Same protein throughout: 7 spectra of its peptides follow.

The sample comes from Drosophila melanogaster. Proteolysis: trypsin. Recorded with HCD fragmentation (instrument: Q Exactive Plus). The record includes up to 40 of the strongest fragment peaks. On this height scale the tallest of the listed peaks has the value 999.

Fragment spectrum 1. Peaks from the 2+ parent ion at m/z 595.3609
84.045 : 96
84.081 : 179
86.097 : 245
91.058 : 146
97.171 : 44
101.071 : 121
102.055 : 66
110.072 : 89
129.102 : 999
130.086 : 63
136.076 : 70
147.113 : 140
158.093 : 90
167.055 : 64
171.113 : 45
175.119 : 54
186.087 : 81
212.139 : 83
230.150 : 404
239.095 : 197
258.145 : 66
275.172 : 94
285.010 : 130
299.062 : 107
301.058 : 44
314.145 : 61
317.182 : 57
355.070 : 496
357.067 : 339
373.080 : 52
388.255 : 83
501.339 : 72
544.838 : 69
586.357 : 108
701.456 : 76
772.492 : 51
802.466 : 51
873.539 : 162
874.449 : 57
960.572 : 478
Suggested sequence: TKSTASILIQK [99%]
Peak identities: y1-18 (129.10) | y9 (960.57) | b2 (230.15) | L/I immonium (86.10) | K-17 immonium (84.08) | y8 (873.54) | y1 (147.11) | Q immonium (101.07) | parent-18^2+ (586.36) | Q-17 immonium (84.05) | y2 (275.17) | y3 (388.26) | b2-18 (212.14) | y6 (701.46) | y4 (501.34) | y10^2+ (544.84) | y2-17 (258.15) | y1-17 (130.09) | b3 (317.18) | b8 (802.47) | y7 (772.49)

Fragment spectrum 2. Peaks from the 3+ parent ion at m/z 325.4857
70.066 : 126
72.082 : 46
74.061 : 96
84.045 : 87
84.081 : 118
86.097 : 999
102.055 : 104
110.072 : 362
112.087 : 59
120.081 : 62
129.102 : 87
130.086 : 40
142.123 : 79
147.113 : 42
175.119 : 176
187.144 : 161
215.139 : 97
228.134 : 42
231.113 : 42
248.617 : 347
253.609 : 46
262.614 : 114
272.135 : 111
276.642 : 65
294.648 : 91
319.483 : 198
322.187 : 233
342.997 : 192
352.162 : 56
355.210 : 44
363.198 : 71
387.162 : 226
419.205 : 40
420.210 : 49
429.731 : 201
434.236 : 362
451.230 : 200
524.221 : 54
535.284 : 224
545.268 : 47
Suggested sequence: RDDHEFR [99%]
Peak identities: H immonium (110.07) | y2 (322.19) | b3 (387.16) | y3 (451.23) | parent-18^3+ (319.48) | y1 (175.12) | b4^2+ (262.61) | b2 (272.14) | E immonium (102.06) | y4^2+ (294.65) | E-18 immonium (84.05) | F immonium (120.08) | R-17 immonium (112.09) | y5^2+ (352.16) | b4 (524.22) | b4-18^2+ (253.61)

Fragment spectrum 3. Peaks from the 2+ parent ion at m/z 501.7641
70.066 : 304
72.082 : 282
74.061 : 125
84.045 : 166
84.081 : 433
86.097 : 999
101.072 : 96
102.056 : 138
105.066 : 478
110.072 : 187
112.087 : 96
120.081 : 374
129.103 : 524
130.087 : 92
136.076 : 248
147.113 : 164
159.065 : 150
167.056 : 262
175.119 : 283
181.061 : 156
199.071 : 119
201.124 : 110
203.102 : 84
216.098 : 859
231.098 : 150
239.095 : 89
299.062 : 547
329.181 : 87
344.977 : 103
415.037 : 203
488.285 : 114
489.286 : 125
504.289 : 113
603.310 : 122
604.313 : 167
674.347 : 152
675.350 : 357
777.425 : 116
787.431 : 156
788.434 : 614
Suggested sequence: SQLADALER [99%]
Peak identities: L/I immonium (86.10) | b2 (216.10) | y1 (175.12) | E-18 immonium (84.05) | y7 (787.43) | y6 (674.35) | E immonium (102.06) | y5 (603.31) | b2-17 (199.07) | y4 (488.29) | R-17 immonium (112.09) | Q immonium (101.07) | b3 (329.18)

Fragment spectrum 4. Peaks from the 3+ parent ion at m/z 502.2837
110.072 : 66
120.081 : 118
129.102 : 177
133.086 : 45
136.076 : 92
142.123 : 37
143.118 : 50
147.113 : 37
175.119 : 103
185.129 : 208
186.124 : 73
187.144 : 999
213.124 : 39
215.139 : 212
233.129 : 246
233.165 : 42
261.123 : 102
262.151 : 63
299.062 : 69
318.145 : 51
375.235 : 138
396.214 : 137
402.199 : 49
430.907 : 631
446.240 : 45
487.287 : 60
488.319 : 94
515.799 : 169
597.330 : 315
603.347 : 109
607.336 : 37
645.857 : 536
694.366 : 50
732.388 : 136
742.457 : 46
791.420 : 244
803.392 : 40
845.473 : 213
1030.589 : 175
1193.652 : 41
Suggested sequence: TLPYGKLEDILSR [99%]
Peak identities: a2 (187.14) | y11^3+ (430.91) | y11^2+ (645.86) | y10^2+ (597.33) | internal-PY-28 (233.13) | y7 (845.47) | b2 (215.14) | y9 (1030.59) | y9^2+ (515.80) | y3 (375.24) | y6 (732.39) | y5 (603.35) | y1 (175.12) | internal-PY (261.12) | y4 (488.32) | Y immonium (136.08) | internal-GK (186.12) | y2 (262.15) | y8^2+ (487.29) | internal-PYG (318.15) | internal-PYGK (446.24) | y10 (1193.65)

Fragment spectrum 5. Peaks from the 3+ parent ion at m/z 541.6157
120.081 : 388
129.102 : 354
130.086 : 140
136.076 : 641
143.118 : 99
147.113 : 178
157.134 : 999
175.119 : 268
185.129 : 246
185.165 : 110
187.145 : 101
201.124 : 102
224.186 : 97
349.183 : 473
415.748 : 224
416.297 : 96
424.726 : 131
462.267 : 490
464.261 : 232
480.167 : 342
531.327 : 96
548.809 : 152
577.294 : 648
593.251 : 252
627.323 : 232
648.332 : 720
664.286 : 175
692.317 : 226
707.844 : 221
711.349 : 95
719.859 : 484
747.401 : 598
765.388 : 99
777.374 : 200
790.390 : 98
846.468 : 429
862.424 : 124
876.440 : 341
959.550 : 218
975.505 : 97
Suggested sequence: AIC[+125.0477]NHLVVADLSSR [99%]
Peak identities: a2 (157.13) | y6 (648.33) | y5 (577.29) | y7 (747.40) | y4 (462.27) | y12^2+ (719.86) | y3 (349.18) | y8 (846.47) | internal-C[+125.0477]NH (480.17) | b7 (876.44) | y1 (175.12) | internal-IC[+125.0477]NH (593.25) | b2 (185.13) | internal-NHLV (464.26) | y9 (959.55) | b6 (777.37) | b5 (664.29) | y10^2+ (548.81) | internal-LS (201.12) | b8 (975.51) | y12-17^2+ (711.35)

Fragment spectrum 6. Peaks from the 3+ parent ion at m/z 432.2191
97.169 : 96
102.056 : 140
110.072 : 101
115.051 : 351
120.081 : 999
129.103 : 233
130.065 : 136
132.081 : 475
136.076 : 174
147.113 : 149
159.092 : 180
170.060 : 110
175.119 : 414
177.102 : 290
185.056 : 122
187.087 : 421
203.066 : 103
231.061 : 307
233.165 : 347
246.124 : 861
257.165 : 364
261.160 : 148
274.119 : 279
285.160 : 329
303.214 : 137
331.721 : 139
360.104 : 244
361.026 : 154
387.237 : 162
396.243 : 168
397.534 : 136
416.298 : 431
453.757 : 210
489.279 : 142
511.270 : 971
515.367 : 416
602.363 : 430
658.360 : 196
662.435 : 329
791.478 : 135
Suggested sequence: SWDDEFVLKR [99%]
Peak identities: F immonium (120.08) | y8^2+ (511.27) | a2 (246.12) | y3 (416.30) | y4 (515.37) | y1 (175.12) | y5 (662.44) | internal-DD (231.06) | b2 (274.12) | internal-DDE (360.10) | y7^2+ (453.76) | W immonium (159.09) | y6^2+ (396.24) | y6-18^2+ (387.24) | E immonium (102.06) | y5^2+ (331.72) | y2 (303.21) | y6 (791.48) | internal-DD-28 (203.07)

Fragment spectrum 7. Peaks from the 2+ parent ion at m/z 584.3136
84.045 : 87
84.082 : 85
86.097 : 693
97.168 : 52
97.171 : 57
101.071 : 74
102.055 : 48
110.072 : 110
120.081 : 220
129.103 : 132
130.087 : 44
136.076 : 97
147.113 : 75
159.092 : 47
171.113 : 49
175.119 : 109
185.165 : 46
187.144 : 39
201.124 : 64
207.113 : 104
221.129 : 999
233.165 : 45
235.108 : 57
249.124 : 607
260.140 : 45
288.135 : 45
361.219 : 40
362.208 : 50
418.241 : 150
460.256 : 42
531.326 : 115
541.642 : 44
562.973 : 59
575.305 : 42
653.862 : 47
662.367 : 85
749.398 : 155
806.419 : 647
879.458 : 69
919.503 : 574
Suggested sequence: TFLGSMLGSVR [99%]
Peak identities: a2 (221.13) | L/I immonium (86.10) | y8 (806.42) | b2 (249.12) | y9 (919.50) | F immonium (120.08) | y7 (749.40) | y4 (418.24) | y5 (531.33) | y1 (175.12) | y6 (662.37) | b3 (362.21) | internal-LG (171.11) | y9^2+ (460.26) | parent-18^2+ (575.31) | y3 (361.22)

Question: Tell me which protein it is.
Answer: E3 ubiquitin-protein ligase Ufd4 (Ufd4, Q9VL06).